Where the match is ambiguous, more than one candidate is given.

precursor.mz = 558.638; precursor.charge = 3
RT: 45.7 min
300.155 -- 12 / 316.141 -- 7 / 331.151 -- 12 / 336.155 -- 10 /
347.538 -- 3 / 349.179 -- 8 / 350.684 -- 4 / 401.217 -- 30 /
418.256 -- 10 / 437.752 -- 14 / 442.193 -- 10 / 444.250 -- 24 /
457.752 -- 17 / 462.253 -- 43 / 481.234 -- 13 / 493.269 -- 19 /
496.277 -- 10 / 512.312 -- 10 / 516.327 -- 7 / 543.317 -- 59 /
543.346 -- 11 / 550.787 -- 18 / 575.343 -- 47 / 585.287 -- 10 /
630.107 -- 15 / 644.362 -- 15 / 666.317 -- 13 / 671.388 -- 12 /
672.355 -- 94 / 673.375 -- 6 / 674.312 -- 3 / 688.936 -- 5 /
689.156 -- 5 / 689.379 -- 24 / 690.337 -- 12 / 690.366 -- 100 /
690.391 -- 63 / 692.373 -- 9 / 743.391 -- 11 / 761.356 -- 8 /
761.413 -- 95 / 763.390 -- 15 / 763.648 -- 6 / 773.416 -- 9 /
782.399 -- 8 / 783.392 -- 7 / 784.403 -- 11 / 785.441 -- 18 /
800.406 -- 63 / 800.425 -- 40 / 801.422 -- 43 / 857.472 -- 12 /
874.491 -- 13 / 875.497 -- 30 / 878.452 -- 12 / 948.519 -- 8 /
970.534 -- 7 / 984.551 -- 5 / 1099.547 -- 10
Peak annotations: 349.179: y3 +DSK; 462.253: y4 +I; 575.343: y5 +L; 690.366: y6 +D; 761.413: y7 +A; 874.491: y8 +L; 437.752: y8²⁺; 773.416: y14²⁺; 444.250: b4; 543.317: b5 +V; 672.355: b6 +E; 800.406: b7 +Q; 984.551: b9 +LA; 1099.547: b10 +D; 743.391: y7-H2O; 857.472: y8-NH3; 493.269: y9-NH3²⁺; 782.399: b7-H2O; 783.392: b7-NH3; 644.362: a6; 300.155: int. LAD
Matches:
  KSDLVEQLADLIDSK | confident
PTMs: none | Formula: C72H124N18O27 | Explained intensity: 55% | Cleavages seen: 10 of 14 | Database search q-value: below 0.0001 | Protein: DNA topoisomerase 4 subunit A (parC, O54478) | Stretches of unproven order: S2-L4, D13-K15

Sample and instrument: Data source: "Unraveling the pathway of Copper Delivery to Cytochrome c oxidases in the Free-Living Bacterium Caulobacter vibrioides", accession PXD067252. Organism(s): Caulobacter vibrioides NA1000. Sample details: strain: NA1000; material: whole cells. Proteins were subjected to digestion with trypsin. Spectra from timsTOF Pro.